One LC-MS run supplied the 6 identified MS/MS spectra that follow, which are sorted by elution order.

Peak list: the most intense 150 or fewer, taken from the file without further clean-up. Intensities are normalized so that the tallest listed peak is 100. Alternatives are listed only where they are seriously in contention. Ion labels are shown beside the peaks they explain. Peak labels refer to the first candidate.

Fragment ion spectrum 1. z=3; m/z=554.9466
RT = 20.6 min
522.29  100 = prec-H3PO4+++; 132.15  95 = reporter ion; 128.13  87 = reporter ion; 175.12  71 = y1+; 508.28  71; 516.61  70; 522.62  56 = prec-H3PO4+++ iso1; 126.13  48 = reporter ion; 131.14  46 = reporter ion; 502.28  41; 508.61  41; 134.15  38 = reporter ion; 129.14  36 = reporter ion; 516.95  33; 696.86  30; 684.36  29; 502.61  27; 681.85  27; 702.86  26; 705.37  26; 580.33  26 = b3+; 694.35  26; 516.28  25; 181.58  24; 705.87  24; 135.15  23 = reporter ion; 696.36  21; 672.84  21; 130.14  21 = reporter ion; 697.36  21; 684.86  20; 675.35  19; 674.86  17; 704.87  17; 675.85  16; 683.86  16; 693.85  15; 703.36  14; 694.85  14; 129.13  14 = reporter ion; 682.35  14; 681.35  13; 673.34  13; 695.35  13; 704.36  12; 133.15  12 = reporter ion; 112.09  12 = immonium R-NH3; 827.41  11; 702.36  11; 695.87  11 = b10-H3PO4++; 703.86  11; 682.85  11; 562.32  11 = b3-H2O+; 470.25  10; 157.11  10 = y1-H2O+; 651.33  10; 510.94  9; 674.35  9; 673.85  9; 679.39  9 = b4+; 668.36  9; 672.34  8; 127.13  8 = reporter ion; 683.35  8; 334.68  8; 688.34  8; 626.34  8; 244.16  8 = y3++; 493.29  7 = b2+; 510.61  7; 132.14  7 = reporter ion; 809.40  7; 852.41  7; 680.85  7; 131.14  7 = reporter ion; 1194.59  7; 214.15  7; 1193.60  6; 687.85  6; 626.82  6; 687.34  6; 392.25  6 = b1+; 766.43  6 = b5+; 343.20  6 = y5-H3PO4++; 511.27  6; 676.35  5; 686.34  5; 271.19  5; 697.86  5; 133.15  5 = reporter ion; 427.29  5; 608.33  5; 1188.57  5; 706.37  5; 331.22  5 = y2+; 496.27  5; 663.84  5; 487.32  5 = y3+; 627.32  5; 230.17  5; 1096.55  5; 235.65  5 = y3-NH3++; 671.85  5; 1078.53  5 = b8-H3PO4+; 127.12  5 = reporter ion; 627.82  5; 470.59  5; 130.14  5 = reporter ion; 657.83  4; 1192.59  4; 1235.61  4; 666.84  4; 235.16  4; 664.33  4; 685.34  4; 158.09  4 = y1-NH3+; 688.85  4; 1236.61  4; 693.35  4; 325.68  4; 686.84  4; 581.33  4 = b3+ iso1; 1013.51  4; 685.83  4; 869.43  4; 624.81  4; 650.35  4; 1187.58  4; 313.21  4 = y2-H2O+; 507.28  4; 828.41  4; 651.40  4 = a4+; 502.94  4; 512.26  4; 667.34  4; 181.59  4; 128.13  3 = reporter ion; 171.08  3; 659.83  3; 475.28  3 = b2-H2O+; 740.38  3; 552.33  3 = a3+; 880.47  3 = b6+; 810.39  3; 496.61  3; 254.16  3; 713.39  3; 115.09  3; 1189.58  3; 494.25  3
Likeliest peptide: [+304.2071]-STSVSNS[+79.9663]ERRR - 99%
Formula: C56[13C]7H113N22[15N]2O26P | Calculated mass: 1661.8171 Da | Error: +0.5 ppm | Bonds covered: 9 of 10 | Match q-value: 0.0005

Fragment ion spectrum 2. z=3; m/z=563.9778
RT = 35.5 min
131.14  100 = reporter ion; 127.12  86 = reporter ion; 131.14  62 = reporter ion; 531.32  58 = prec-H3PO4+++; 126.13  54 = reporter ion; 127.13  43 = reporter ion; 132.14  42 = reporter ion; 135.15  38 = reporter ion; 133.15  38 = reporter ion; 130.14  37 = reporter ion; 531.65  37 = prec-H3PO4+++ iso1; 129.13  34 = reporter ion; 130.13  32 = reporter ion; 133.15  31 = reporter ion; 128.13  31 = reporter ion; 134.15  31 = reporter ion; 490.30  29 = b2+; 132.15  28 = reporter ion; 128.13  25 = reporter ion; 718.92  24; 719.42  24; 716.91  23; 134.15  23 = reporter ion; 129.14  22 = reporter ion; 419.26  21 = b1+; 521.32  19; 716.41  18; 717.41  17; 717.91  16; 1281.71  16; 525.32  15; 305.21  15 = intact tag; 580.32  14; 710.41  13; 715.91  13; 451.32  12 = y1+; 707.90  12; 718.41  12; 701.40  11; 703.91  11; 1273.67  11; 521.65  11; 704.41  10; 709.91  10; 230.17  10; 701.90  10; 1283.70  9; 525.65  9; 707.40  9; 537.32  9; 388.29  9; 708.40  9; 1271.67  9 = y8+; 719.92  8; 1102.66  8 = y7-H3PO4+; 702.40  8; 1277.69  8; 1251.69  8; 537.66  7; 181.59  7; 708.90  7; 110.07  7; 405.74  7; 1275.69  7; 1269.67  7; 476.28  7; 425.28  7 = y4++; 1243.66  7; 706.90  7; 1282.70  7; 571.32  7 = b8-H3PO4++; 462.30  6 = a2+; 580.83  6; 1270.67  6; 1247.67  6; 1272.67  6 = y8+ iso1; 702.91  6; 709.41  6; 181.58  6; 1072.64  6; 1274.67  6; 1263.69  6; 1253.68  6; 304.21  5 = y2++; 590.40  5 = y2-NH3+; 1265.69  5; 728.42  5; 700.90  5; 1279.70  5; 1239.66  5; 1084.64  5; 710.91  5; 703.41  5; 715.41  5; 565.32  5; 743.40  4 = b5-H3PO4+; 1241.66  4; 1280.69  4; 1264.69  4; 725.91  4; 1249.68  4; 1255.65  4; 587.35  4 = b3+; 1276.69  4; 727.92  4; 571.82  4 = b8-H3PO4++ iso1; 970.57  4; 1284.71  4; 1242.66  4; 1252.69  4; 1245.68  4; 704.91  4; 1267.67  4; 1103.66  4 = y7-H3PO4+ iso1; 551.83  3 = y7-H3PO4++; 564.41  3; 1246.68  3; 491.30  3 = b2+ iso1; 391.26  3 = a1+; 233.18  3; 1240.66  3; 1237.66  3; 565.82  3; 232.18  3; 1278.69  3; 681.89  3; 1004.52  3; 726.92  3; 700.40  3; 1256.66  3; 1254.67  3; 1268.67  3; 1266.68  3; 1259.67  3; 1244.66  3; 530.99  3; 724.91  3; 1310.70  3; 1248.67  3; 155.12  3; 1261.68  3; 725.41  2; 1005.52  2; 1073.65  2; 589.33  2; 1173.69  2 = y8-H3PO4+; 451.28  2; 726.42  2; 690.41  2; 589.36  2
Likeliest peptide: [+304.2071]-NAPSS[+79.9663]IERK[+304.2071] - 95%; [+304.2071]-NAPS[+79.9663]SIERK[+304.2071] - 5%
Same sequence; the site is what is uncertain.
Formula: C57[13C]14H123N16[15N]4O24P | Calculated mass: 1688.9108 Da | Error: +0.5 ppm | Bonds covered: 6 of 8 | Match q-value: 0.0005 | From protein: RRM domain-containing protein (PF3D7_0617300, C6KT14)

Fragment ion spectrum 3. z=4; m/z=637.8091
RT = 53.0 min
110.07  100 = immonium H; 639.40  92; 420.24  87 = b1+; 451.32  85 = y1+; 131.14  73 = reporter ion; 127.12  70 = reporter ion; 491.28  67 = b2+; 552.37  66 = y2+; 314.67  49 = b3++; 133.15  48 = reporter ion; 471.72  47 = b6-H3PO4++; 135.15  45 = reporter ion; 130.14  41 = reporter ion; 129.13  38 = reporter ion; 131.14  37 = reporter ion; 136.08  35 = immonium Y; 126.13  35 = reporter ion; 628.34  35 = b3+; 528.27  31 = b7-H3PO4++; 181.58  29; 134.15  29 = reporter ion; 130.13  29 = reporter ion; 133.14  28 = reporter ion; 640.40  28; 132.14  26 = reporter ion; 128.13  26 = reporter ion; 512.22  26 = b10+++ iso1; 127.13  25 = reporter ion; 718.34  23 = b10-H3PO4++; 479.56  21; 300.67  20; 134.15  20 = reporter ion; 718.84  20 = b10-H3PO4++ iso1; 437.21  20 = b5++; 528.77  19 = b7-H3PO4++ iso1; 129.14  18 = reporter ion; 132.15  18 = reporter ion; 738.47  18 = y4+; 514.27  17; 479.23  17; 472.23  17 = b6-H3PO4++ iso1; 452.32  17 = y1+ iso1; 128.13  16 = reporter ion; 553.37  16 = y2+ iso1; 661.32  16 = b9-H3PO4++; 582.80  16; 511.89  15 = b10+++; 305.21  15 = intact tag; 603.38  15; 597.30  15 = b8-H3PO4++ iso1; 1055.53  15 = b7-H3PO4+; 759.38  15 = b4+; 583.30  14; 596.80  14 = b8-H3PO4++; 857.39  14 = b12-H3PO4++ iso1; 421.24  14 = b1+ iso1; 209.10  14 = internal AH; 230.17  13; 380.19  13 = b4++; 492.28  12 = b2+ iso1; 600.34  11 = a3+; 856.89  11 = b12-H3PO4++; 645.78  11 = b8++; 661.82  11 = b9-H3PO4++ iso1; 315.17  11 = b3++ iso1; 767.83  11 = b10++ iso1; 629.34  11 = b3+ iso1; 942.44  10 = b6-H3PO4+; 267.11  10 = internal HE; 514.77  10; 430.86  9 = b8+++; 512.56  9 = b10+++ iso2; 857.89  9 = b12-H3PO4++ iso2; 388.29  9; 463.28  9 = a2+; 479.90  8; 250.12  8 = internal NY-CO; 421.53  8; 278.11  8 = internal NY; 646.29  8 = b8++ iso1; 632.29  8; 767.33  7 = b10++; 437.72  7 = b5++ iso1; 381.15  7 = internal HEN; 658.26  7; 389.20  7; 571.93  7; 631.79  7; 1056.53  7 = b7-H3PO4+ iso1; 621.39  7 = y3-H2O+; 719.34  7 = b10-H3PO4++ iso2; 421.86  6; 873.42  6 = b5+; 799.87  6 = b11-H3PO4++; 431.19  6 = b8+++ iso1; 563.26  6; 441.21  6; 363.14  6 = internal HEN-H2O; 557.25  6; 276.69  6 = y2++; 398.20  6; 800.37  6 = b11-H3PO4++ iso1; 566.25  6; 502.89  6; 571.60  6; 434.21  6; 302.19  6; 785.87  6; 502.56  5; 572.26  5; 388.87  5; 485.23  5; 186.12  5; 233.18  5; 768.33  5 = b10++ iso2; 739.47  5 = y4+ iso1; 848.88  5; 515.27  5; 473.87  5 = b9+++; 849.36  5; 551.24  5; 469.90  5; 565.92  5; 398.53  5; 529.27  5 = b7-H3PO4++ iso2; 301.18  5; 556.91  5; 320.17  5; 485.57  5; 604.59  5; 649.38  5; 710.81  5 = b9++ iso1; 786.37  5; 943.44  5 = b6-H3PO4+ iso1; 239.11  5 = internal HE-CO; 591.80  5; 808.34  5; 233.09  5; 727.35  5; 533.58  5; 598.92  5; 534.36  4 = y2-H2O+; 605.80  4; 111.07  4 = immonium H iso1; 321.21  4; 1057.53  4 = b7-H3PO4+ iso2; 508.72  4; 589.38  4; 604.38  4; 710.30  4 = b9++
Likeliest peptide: [+304.2071]-DAHMNS[+79.9663]LHENYNVSTK[+304.2071] - 99%
Formula: C93[13C]14H169N26[15N]4O37PS | Calculated mass: 2547.2074 Da | Error: -0.1 ppm | Bonds covered: 11 of 15 | From protein: Uncharacterized protein (PF3D7_1140400, Q8IHW1)

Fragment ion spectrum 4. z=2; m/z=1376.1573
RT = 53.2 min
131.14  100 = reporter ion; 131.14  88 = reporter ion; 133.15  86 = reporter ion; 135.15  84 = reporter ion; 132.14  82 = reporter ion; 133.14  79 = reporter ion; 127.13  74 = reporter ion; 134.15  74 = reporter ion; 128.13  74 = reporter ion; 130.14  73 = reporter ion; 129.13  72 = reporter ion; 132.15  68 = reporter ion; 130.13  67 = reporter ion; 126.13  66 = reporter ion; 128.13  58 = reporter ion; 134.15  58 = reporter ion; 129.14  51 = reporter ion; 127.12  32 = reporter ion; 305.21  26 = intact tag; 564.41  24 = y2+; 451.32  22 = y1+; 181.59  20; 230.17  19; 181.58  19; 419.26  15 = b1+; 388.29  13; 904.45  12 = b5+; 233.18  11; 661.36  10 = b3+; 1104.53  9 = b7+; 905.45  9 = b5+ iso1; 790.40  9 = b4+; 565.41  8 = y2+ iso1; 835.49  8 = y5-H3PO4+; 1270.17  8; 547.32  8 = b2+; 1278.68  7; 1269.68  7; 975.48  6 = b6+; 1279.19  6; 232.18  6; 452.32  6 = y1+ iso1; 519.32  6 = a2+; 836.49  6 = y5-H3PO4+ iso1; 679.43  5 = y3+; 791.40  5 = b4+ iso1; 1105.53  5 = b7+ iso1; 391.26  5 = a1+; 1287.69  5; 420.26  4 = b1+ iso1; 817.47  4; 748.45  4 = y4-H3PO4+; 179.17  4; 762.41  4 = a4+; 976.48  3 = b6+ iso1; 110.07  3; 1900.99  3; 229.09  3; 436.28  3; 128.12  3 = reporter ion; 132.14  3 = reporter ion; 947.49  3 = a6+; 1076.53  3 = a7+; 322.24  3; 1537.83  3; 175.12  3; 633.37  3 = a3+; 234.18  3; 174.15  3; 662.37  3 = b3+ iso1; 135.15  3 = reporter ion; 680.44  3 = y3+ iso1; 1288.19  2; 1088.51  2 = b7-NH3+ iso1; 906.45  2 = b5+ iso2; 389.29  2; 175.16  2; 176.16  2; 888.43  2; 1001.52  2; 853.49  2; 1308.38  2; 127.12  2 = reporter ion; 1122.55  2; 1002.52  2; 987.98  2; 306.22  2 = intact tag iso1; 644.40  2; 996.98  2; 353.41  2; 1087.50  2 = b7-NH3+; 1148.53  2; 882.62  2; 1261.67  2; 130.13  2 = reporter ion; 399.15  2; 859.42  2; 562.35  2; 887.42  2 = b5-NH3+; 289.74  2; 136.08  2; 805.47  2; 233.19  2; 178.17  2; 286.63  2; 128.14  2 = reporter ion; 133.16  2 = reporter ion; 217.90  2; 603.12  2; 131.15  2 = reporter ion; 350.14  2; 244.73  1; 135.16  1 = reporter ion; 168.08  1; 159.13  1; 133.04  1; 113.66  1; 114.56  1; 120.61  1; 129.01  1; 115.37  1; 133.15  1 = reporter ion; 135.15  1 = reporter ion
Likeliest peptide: [+304.2071]-NQNENAEK[+304.2071]S[+79.9663]DSS[+79.9663]DLK[+304.2071] - 90%; [+304.2071]-NQNENAEK[+304.2071]S[+79.9663]DS[+79.9663]SDLK[+304.2071] - 5%
Same sequence; the site is what is uncertain.
Formula: C89[13C]21H184N24[15N]6O46P2 | Calculated mass: 2750.2983 Da | Error: +0.6 ppm | Bonds covered: 10 of 14 | From protein: H/ACA ribonucleoprotein complex subunit 4, putative (PF3D7_1417500, Q8ILS0)

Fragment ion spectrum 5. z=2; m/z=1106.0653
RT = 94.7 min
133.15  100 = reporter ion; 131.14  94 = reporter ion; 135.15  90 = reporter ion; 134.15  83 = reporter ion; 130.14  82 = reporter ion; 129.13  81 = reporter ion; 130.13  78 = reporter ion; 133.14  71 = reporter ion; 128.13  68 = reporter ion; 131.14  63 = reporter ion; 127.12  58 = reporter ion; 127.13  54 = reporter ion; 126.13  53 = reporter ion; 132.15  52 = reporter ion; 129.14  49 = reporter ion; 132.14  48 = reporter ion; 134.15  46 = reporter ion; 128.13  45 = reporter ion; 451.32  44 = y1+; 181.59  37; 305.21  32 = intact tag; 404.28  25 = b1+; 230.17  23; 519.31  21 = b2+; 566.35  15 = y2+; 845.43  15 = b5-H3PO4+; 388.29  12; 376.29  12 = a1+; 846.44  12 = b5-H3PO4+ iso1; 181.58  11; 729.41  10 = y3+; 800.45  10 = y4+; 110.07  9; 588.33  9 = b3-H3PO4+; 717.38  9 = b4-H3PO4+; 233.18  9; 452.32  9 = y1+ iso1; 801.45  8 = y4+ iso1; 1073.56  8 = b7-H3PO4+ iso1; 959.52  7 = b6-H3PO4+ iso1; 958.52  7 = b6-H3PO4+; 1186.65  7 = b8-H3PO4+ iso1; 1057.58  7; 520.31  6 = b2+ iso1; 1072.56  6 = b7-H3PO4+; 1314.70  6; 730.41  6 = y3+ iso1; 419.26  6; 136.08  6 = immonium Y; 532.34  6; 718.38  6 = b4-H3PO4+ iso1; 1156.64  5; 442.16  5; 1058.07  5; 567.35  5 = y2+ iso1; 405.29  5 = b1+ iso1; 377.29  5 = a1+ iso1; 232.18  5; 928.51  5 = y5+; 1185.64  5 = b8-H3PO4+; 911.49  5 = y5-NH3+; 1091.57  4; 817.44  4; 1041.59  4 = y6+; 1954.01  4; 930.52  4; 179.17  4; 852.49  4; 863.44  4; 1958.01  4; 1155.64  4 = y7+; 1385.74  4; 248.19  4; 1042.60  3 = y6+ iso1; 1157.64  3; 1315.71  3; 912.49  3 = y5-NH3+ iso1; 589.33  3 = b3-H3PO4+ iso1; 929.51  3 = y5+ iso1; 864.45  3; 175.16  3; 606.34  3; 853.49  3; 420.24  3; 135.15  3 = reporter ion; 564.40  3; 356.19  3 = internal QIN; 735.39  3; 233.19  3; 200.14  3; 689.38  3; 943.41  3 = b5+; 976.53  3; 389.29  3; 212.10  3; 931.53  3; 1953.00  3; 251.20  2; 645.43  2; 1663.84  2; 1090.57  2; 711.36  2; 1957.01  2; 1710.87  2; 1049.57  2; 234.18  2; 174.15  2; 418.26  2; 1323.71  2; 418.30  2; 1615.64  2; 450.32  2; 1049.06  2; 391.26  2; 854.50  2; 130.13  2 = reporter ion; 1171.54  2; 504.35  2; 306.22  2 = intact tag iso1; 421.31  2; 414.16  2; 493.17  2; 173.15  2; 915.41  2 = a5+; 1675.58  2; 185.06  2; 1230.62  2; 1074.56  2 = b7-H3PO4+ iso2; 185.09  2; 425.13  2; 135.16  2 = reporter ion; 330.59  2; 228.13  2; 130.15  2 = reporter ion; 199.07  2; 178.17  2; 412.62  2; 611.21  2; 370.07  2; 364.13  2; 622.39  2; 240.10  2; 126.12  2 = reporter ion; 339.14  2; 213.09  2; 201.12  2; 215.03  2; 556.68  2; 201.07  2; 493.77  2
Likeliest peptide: [+304.2071]-VDS[+79.9663]EQINLQAYDK[+304.2071] - 99%
Formula: C81[13C]14H154N19[15N]4O34P | Calculated mass: 2210.1117 Da | Error: +2.0 ppm | Bonds covered: 10 of 12 | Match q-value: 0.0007 | From protein: Uncharacterized protein (PF3D7_1402800, Q8IM62)

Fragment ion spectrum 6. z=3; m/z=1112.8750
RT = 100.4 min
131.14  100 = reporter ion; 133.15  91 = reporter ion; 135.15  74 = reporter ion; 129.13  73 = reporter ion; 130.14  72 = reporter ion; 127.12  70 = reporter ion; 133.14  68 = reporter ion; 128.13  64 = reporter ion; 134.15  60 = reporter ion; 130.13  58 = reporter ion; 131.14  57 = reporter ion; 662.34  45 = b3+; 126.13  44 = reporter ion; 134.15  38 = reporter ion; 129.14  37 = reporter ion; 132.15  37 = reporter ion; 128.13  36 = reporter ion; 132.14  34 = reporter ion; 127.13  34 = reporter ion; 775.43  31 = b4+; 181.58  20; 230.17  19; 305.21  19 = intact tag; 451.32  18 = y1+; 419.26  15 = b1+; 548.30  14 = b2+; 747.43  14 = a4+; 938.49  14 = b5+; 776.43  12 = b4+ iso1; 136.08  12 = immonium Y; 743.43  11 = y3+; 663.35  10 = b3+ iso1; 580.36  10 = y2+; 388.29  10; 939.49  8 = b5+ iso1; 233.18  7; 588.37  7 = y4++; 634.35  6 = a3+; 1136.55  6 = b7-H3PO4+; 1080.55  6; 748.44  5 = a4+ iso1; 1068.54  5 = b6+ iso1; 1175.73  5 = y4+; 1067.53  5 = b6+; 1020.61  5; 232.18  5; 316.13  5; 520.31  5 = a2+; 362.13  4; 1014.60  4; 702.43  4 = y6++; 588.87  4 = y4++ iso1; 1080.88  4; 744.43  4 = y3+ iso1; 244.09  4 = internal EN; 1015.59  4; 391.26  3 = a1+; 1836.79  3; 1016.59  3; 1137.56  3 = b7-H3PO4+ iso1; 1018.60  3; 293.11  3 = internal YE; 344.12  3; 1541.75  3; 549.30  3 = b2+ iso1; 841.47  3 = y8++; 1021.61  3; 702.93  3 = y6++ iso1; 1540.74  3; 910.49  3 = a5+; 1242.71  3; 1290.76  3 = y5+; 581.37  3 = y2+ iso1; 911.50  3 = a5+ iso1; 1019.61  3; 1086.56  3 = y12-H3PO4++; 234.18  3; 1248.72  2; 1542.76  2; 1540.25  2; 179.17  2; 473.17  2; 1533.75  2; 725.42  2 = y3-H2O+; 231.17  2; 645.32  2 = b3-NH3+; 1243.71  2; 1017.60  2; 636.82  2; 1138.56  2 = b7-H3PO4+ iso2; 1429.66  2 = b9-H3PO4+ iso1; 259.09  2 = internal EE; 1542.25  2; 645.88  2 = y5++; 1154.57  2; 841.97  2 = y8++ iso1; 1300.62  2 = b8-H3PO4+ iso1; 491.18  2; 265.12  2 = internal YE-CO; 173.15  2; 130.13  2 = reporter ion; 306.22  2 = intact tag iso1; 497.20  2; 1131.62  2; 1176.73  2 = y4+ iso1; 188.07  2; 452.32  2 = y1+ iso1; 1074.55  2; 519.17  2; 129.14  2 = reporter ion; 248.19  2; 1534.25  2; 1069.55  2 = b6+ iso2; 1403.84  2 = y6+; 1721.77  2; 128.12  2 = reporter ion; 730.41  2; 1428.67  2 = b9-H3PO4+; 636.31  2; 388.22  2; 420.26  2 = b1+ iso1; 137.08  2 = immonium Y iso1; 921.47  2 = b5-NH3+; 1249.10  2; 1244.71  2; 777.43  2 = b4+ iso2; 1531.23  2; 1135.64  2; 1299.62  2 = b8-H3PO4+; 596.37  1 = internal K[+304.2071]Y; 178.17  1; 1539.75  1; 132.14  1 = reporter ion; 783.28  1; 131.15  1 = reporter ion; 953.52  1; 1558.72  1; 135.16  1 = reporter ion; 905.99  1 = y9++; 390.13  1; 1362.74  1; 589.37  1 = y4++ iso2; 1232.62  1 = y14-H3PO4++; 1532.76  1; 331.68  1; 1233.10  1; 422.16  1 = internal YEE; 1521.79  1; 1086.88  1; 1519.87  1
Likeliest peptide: [+304.2071]-NENIYES[+79.9663]YEEYDIDK[+304.2071]YEK[+304.2071] - 95%
Formula: C128[13C]21H222N25[15N]6O52P | Calculated mass: 3335.5944 Da | Error: +2.6 ppm | Bonds covered: 14 of 17 | From protein: Uncharacterized protein (PF3D7_0308300, O77324)

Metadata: Biological source: Plasmodium falciparum 3D7. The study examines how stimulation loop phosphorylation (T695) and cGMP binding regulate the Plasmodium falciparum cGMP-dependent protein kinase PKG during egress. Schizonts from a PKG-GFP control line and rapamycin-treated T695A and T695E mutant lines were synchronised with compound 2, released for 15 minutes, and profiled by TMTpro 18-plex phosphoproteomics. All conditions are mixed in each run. The digesting enzyme was trypsin. The instrument in this experiment was Orbitrap Eclipse; ions were fragmented by HCD.